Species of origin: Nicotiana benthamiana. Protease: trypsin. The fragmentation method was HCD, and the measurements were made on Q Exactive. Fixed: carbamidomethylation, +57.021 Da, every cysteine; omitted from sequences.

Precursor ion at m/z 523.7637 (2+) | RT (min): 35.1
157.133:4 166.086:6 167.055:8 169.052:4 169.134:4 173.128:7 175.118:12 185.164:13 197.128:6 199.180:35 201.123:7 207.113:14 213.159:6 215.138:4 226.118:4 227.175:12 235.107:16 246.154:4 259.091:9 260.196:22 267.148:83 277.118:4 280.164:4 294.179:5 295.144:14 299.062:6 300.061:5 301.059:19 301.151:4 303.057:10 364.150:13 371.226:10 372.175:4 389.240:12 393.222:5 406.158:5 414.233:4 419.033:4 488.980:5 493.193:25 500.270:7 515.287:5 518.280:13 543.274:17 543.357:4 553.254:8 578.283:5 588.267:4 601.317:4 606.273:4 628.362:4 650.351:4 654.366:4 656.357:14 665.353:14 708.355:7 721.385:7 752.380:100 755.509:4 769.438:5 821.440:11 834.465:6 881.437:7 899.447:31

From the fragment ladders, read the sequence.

The precursor has m/z 523.7637 and charge 2+, which gives a neutral mass of 1045.513 Da.

The y ions, taken from the C-terminus, build up from water plus a proton (19.018):
y2 260.196: +241.178 = perhaps K + L/I (order unknown)
y3 389.240: +129.044 = E
y4 518.280: +129.040 = E
y5 665.353: +147.073 = F
y6 752.380: +87.027 = S
y7 899.447: +147.067 = F
From the last y ion up to MH+: 147.07 = F

That gives FFSFEE<241.178>; these steps do not settle the rest.

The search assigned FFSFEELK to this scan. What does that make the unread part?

241.178 Da is LK, whose residues add up to 241.179.
The whole peptide comes to 1045.512 Da, against 1045.513 measured.

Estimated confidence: confident
Peaks accounted for:
207.113  int FS-CO
235.107  int FS
259.091  int EE
260.196  y2
267.148  a2
277.118  int FE
295.144  b2
364.150  int SFE
371.226  y3-H2O
372.175  int EEL
389.240  y3
406.158  int FEE
493.193  int SFEE
500.270  y4-H2O
518.280  y4
665.353  y5
752.380  y6
881.437  y7-H2O
899.447  y7